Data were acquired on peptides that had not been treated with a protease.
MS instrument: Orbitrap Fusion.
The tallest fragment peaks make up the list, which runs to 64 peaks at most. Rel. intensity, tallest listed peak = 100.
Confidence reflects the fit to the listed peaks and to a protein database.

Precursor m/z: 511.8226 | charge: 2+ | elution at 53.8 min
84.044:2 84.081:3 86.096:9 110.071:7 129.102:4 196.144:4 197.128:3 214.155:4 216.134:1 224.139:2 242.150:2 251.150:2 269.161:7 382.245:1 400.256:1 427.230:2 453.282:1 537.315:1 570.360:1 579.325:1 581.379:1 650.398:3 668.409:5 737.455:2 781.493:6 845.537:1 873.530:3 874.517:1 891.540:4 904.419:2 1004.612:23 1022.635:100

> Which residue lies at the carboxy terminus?
Leucine or isoleucine (L/I).

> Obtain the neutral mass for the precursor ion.
1021.631 Da = 2 × (m/z − 1.00728).

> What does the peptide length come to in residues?
Residues: 9.

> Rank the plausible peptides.
QLISKAIHL (0.99)

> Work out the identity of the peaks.
imm(Q-NH3) (84.044), imm(K-NH3) (84.081), imm(L/I) (86.096), imm(H) (110.071), a2 (214.155), b2-H2O (224.139), b2 (242.150), y2-H2O (251.150), y2 (269.161), y3 (382.245), int. ISKA (400.256), y4 (453.282), b5 (570.360), y5 (581.379), y6-H2O (650.398), y6 (668.409), b7-NH3 (737.455), y7 (781.493), b8-H2O (873.530), b8-NH3 (874.517), b8 (891.540), precursor (1022.635)

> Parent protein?
Ubiquitin carboxyl-terminal hydrolase 47 (USP47, Q96K76), residues 747 to 755.

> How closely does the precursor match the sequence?
By calculation the m/z is 511.8215, which means an error of +2.2 ppm.

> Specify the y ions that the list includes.
y2, y3, y4, y5, y6 and y7.

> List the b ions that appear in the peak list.
b2, b5 and b8.